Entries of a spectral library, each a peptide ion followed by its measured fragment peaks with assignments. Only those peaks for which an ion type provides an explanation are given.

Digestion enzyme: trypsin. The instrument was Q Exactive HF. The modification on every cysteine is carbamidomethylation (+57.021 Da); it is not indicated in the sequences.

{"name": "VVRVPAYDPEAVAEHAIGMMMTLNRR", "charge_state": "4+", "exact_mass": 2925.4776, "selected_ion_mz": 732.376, "Mz": [213.088,215.139,227.103,242.149,268.165,298.139,355.243,397.208,447.190,454.316,499.277,611.814,622.407,647.328,715.861,773.407,780.391,785.471,815.905,865.442,900.495,900.950,1014.004,1126.583,1197.626], "ab": [61,93,278,62,56,116,71,58,69,86,53,106,281,63,133,61,92,211,147,87,999,114,89,95,145], "assignment": ["DP internal","TL internal","PE internal","AVA internal","VPA internal","PEA internal","b3","PEAV internal","PAYD internal","b4","b9^2","y10^2","b6","y11^2","y12^2","y6-NH3","y13^2","b7","y14^2","y15^2","b8","y16^2","y18^2","b10","b11"]}
Conf.: 99%